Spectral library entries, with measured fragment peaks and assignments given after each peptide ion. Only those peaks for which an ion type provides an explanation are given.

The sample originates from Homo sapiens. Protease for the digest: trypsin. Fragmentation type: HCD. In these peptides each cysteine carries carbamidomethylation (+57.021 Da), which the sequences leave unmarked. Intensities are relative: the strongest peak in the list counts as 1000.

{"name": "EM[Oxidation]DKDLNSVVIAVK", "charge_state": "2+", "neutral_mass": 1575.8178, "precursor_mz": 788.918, "m_z": [129.102,130.086,143.118,147.113,171.113,213.087,244.130,246.181,259.075,277.086,284.198,317.218,430.302,466.197,475.203,515.728,524.733,529.370,565.265,574.274,593.362,617.228,642.357,715.479,756.917,779.920,829.522,931.395,942.612,1048.480,1057.625,1129.525,1147.523,1185.728,1300.771], "I": [923,513,142,1000,316,160,211,846,309,153,179,930,456,234,131,364,296,288,142,199,246,185,130,156,306,236,202,196,284,229,372,301,300,129,158], "annotation": ["y1-H2O","y1-NH3","internal AV-CO","y1","internal AV","b2-CH4SO","internal DK","y2","b2-H2O","b2","internal VIA","y3","y4","b8-H2O^2+","b8^2+","b9-H2O^2+","b9^2+","y5","b10-H2O^2+","b10^2+","y11^2+","b5-H2O","y12-NH3^2+","y7","parent-CH4SO^2+","parent-H2O^2+","y8","b8-H2O","y9","b9","y10","b10-H2O","b10","y11","y12"]}
Confidence: 99%

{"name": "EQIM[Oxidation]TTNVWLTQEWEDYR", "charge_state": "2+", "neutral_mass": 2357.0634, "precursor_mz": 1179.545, "m_z": [258.109,338.183,353.183,453.211,768.336,897.379,915.428,1025.437,1126.484,1239.570,1425.648], "I": [239,1000,224,192,397,295,277,243,700,892,908], "annotation": ["b2","y2","b3-H2O","y3","y5","y6","b8-H2O","y7","y8","y9","y10"]}
Confidence: 99%

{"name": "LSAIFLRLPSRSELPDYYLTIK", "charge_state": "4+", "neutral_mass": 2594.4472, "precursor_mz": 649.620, "m_z": [183.113,201.123,254.150,260.197,361.245,474.331,637.396,737.741,775.447,799.121,828.131,898.508,1012.533,1061.570,1125.626], "I": [91,136,82,133,146,40,69,157,141,620,1000,94,86,140,106], "annotation": ["b2-H2O","b2","b3-H2O","y2","y3","y4","y5","y18^3+","y19^3+","y20^3+","y21^3+","b16^2+","y8","b18^2+","y9"]}
Confidence: 99%